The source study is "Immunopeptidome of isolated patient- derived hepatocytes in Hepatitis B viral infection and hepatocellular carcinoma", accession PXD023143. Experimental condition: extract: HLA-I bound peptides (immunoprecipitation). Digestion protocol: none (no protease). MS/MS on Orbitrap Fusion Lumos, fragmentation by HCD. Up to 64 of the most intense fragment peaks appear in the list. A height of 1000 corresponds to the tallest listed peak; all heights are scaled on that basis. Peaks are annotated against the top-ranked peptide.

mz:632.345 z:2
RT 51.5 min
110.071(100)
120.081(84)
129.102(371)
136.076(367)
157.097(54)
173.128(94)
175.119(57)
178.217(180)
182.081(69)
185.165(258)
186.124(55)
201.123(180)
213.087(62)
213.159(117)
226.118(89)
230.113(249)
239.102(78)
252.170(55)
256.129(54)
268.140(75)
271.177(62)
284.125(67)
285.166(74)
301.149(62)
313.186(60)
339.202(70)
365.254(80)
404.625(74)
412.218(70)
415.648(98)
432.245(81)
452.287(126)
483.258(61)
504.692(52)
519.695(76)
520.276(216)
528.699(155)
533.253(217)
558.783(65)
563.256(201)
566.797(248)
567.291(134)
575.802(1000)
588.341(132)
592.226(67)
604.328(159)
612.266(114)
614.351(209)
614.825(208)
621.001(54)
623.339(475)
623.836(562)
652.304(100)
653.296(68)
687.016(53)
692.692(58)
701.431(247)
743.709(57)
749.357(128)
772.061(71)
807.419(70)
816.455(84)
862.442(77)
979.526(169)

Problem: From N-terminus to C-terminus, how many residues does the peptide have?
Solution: A total of 10 residues.

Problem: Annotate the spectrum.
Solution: imm(Y) 136.076; b2-NH3 268.140; y2-NH3 271.177; b2 285.166; b4 563.256; b9++ 566.797; parent-H2O++ 623.339; parent-NH3++ 623.836; y6 701.431; b6 749.357; y7 816.455; b7 862.442; y8 979.526

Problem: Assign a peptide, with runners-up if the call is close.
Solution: QRYDSVINRL
Confidence: 99%

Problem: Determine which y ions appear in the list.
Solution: y6, y7 and y8.

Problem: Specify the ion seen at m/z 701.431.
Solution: It is y6 at m/z 701.431: the last 6 residues (SVINRL), charge 1+.

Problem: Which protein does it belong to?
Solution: Pre-mRNA cleavage complex 2 protein Pcf11 (PCF11, O94913), residues 1328 to 1337.